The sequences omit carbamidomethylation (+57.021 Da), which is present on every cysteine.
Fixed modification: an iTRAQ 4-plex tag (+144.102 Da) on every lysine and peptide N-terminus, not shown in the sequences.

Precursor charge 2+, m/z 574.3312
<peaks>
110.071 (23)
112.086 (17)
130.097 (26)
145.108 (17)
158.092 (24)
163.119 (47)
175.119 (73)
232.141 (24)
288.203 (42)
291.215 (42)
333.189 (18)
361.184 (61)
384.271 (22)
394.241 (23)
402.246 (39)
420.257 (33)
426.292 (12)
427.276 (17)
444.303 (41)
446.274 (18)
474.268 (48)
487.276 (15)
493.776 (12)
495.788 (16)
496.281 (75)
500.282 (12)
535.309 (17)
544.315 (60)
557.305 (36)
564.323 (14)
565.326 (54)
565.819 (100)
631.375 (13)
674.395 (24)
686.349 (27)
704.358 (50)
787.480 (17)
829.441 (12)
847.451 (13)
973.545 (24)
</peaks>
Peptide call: SEITELRR, 95%
Modifications: only the fixed ones | Monoisotopic mass: 1146.6479 Da | Matched intensity: 60% | Bonds covered: 5 of 7 | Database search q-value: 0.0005 | Protein match: Keratin, type I cytoskeletal 10 (KRT10, P13645) | Position in protein: 363-370 | Measured neutral mass: 1146.648 Da | Residues whose order the peaks leave open: T4-E5, L6-R7
Marked peaks:
| m/z | ion |
|---|---|
| 175.12 | y1 |
| 444.30 | y3 |
| 674.40 | y5 |
| 787.48 | y6 |
| 394.24 | y6^2 |
| 232.14 | b1 |
| 361.18 | b2 |
| 474.27 | b3 |
| 704.36 | b5 |
| 973.55 | b7 |
| 487.28 | b7^2 |
| 158.09 | y1-NH3 |
| 426.29 | y3-H2O |
| 427.28 | y3-NH3 |
| 557.31 | b4-H2O |
| 686.35 | b5-H2O |
| 333.19 | a2 |
| 446.27 | a3 |
| 565.33 | prec-H2O^2 |
| 565.82 | prec-NH3^2 |
| 500.28 | int TELR |
| 112.09 | immonium R-NH3 |
| 145.11 | intact tag |

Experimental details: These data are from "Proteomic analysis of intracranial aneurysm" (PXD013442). The sample comes from Homo sapiens. Conditions of this sample: material: brain vessel tissue; groups in itraq mix: control and three intracranial aneurysm subgroups (pooled). Proteins were proteolysed with trypsin. Acquisition details: instrument LTQ Orbitrap, fragmentation HCD.